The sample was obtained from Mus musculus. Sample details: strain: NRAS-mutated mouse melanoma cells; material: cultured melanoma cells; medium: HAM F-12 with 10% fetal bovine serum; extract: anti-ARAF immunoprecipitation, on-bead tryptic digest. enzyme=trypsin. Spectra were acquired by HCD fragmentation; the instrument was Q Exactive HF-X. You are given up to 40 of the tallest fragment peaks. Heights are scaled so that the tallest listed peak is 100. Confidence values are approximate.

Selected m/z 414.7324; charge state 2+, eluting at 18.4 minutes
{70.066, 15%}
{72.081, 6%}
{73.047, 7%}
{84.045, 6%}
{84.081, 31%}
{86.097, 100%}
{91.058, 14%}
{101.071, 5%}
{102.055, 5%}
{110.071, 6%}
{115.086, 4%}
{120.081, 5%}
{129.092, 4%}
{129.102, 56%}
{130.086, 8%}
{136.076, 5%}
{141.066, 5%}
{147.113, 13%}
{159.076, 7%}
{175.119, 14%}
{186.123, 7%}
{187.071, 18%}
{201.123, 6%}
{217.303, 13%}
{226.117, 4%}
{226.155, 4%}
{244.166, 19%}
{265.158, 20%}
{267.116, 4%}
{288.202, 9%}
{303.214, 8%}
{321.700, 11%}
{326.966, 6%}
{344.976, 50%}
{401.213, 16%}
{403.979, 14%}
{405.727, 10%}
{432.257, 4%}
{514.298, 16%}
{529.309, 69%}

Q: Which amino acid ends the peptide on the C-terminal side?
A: Lysine, symbol K.

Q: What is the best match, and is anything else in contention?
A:
1) ADIPERK	firm, 98%

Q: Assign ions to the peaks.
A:
| m/z | ion |
|---|---|
| 147.113 | y1 +K |
| 303.214 | y2 +R |
| 432.257 | y3 +E |
| 529.309 | y4 +P |
| 265.158 | y4++ |
| 321.700 | y5++ +I |
| 187.071 | b2 +AD |
| 129.102 | y1-H2O |
| 130.086 | y1-NH3 |
| 159.076 | a2 |
| 405.727 | parent-H2O++ |
| 70.066 | immonium P |
| 84.045 | immonium E-H2O |
| 84.081 | immonium K-NH3 |
| 86.097 | immonium L/I |
| 102.055 | immonium E |

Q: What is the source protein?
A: MAP/microtubule affinity-regulating kinase 3 (Mark3, Q03141), residues 481 to 487.

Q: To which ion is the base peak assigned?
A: The identity of the m/z 86.097 peak is immonium L/I: the immonium ion of leucine or isoleucine.